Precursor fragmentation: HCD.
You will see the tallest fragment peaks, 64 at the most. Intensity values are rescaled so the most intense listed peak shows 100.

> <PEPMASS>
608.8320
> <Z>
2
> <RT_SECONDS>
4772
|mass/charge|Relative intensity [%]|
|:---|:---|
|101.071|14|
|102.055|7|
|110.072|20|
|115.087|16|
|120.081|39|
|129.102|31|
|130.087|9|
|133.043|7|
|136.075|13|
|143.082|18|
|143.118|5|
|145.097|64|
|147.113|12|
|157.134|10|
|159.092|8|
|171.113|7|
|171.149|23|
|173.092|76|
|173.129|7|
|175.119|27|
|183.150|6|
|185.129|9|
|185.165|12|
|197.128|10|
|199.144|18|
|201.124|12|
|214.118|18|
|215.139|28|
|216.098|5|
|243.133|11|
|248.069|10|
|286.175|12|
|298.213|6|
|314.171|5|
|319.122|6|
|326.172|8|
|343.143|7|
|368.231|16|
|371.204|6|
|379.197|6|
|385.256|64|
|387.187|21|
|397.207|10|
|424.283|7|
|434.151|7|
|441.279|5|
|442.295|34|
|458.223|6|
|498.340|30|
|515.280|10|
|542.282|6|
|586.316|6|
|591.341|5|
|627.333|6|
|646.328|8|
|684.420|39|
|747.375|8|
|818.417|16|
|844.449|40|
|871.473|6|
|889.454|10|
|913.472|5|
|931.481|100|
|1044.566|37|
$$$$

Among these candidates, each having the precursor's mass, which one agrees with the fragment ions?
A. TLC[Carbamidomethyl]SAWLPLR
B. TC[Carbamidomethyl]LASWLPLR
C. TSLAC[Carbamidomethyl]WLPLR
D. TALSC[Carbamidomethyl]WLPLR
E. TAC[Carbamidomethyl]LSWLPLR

Option D: TALSC[Carbamidomethyl]WLPLR. How many b and y ions does each candidate match? 5 for A, 4 for B, 5 for C, 9 for D and 6 for E.

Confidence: high, 99%
Fragment ions: 175.119 -> y1, 385.256 -> y3, 498.340 -> y4, 684.420 -> y5, 844.449 -> y6, 931.481 -> y7, 1044.566 -> y8, 173.092 -> b2, 286.175 -> b3, 368.231 -> y3-NH3, 913.472 -> y7-H2O, 145.097 -> a2, 157.134 -> int AL-CO, 173.129 -> int LS-CO, 185.129 -> int AL, 201.124 -> int LS, 248.069 -> int SC[Carbamidomethyl], 434.151 -> int SC[Carbamidomethyl]W, 133.043 -> immonium C(cam), 159.092 -> immonium W